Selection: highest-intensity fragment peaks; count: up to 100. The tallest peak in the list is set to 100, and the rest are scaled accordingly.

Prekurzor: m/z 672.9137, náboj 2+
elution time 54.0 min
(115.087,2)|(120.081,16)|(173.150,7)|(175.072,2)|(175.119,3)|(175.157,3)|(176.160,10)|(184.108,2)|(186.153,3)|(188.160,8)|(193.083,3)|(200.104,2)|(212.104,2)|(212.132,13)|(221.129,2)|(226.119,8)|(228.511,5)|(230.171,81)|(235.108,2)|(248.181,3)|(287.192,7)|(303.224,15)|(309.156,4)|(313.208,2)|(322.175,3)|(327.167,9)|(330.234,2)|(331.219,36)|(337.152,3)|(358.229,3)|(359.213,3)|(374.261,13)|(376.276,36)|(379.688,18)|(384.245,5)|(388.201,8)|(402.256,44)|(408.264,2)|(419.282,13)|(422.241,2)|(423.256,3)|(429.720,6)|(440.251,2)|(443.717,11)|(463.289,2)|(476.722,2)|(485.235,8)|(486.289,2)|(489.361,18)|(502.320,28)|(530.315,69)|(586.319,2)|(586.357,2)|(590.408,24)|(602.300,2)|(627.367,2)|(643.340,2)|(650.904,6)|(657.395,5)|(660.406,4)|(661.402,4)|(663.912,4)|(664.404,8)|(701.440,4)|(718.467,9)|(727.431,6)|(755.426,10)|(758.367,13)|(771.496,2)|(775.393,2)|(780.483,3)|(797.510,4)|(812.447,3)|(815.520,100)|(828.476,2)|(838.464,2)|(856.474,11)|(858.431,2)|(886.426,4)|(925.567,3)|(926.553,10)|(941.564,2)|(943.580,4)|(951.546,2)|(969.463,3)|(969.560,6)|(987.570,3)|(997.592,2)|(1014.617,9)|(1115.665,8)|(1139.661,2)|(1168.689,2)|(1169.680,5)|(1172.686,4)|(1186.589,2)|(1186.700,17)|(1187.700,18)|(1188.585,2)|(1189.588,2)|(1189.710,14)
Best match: [TMT6plex]-TAQPQTLK[TMT6plex]
Assignment confidence: 99%
Calculated monoisotopic mass: 1343.8178 Da
Error: -3.7 ppm
Backbone bonds with an ion: 7 of 7
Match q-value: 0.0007
Protein: Isocitrate dehydrogenase [NADP], mitochondrial (IDP1, P21954)
Position in protein: 179-186
Order not shown by the fragments: none
Ions assigned:
y1	376.28
y2	489.36
y3	590.41
y4	718.47
y5	815.52
y5^2+	408.26
y6	943.58
y7	1014.62
b1	331.22
b2	402.26
b3	530.32
b4	627.37
b5	755.43
b6	856.47
b7	969.56
y4-NH3	701.44
y5-H2O	797.51
y6-H2O	925.57
y6-NH3	926.55
y6-H2O^2+	463.29
y7-NH3	997.59
b2-H2O	384.25
b6-H2O	838.46
b7-H2O	951.55
a1	303.22
a2	374.26
a3	502.32
a5	727.43
a6	828.48
a7	941.56
prec-H2O^2+	663.91
prec-NH3^2+	664.40
internal AQ	200.10
internal QP	226.12
internal PQT-H2O	309.16
internal PQT	327.17
internal PQTL	440.25
tag ion	230.17

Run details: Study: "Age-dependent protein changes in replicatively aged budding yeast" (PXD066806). Species of origin: Saccharomyces cerevisiae. The sample: strain: BY4743 (diploid); material: isolated nuclei. The digestion used trypsin. Which instrument? Q Exactive.